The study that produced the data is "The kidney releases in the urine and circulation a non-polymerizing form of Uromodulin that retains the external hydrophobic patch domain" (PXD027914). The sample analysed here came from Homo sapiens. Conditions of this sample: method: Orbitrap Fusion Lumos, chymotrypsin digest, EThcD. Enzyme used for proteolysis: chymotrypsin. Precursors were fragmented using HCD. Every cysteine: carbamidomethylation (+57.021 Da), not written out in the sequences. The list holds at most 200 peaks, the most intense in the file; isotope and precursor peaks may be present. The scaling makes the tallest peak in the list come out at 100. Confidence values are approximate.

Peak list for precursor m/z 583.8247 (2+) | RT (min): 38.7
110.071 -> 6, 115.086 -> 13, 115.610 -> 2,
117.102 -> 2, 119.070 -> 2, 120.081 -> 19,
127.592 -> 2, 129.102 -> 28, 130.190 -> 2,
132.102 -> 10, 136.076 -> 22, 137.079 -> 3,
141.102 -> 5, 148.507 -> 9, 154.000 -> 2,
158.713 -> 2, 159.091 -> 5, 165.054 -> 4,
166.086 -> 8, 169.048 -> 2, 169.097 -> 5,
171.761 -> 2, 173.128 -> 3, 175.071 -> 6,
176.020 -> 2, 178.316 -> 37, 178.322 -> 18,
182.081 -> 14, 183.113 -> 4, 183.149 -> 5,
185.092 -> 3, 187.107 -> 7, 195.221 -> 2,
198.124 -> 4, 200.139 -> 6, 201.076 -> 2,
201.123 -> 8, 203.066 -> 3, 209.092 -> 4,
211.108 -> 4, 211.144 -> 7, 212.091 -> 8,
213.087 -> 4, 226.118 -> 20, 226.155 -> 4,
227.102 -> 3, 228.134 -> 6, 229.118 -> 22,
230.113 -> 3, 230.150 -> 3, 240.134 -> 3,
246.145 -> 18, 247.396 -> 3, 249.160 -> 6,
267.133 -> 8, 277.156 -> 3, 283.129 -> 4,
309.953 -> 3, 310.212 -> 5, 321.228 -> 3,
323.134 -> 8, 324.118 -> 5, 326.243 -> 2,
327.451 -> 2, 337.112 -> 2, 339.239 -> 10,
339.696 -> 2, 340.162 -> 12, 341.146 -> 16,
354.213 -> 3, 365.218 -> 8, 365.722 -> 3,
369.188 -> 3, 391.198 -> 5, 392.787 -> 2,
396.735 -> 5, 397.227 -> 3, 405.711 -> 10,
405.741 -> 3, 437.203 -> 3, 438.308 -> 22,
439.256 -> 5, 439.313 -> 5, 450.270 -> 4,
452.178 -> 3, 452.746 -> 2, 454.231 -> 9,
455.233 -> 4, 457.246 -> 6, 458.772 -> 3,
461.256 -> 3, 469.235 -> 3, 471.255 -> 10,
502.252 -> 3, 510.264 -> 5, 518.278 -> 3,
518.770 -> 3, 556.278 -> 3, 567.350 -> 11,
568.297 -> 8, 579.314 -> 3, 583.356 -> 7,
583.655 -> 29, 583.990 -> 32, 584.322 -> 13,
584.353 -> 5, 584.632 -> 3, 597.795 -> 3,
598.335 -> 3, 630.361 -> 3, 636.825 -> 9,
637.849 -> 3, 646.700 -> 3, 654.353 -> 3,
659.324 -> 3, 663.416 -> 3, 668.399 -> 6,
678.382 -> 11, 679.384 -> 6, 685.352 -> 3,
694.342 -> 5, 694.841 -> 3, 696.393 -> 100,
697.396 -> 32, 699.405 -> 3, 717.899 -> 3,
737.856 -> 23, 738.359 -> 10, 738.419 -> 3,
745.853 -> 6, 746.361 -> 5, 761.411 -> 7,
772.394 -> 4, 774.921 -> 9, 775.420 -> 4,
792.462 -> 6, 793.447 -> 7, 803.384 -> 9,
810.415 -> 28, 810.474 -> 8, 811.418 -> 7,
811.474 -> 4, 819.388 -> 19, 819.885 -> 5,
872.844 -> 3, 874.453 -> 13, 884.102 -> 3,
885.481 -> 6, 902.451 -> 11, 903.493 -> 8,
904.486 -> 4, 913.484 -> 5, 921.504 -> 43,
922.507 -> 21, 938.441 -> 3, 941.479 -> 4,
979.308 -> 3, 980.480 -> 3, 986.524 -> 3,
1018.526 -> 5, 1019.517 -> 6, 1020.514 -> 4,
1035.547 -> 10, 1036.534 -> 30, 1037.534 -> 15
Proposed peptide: KPLVEEPQNL
Match probability: 0.99
Mods: none
Precursor mass error: +0.5 ppm
Intensity explained: 33%
Cleavages seen: 8 of 9
Precursor neutral mass: 1165.635 Da
Stretches of unproven order: K1-P2
Fragment assignments:
b6 696.393
b8 921.504
b6 isotope 697.396
b4 438.308
y2-NH3 229.118
b8 isotope 922.507
y2 246.145
PQN internal 340.162
b6-H2O 678.382
b5 567.350
b9 1035.547
y4 471.255
b3 339.239
y1 132.102
y4-NH3 454.231
b8-H2O 903.493
PLVEE internal 568.297
b7 793.447
a6 668.399
y2-H2O 228.134
b6-H2O isotope 679.384
b9-NH3 1018.526
b4 isotope 439.313
PLVE internal 439.256
PLV internal 310.212
b2 226.155
y4-NH3 isotope 455.233
b9²⁺ 518.278
b8²⁺ 461.256
b7²⁺ 397.227
b3-H2O 321.228
b6-H2O²⁺ 339.696
b8-NH3²⁺ 452.746